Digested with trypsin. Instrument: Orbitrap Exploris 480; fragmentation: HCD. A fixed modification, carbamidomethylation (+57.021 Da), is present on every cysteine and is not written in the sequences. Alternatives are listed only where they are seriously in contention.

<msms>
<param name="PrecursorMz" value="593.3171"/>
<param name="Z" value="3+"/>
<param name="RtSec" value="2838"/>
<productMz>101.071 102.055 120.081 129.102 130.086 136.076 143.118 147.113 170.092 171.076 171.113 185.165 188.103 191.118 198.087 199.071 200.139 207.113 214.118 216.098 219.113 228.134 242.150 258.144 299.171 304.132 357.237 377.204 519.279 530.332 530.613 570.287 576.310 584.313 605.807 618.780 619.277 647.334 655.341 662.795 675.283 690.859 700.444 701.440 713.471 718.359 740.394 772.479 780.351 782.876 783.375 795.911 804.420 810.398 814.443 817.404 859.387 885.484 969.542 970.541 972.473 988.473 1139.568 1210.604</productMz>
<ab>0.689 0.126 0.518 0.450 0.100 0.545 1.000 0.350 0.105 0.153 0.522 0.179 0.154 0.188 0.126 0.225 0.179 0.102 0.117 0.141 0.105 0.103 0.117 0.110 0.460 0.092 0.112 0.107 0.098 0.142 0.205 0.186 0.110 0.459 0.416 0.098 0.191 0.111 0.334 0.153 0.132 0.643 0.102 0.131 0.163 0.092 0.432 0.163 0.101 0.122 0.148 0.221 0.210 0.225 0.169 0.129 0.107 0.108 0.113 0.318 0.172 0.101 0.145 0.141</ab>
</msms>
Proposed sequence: GLQVAVASNKYQAATEK - almost certain, 99%
Theoretical neutral mass: 1776.9370 Da
Error: -4.2 ppm
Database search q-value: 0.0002
Observed mass: 1776.929 Da
Order not shown by the fragments: G1-L2, S8-K10, T15-E16
Fragment matches:
y1+: 147.113
y3+: 377.204
y5+: 519.279
y6+: 647.334
y7+: 810.398
y10+: 1139.568
y10++: 570.287
y11+: 1210.604
y11++: 605.807
y12++: 655.341
y13++: 690.859
y14++: 740.394
y15++: 804.420
b2+: 171.113
b3+: 299.171
y1-H2O+: 129.102
y1-NH3+: 130.086
y2-H2O+: 258.144
y15-NH3++: 795.911
a2+: 143.118
internal-QV-CO: 200.139
internal-QV: 228.134
internal-LQ: 242.150
immonium Q: 101.071
immonium E: 102.055
immonium Y: 136.076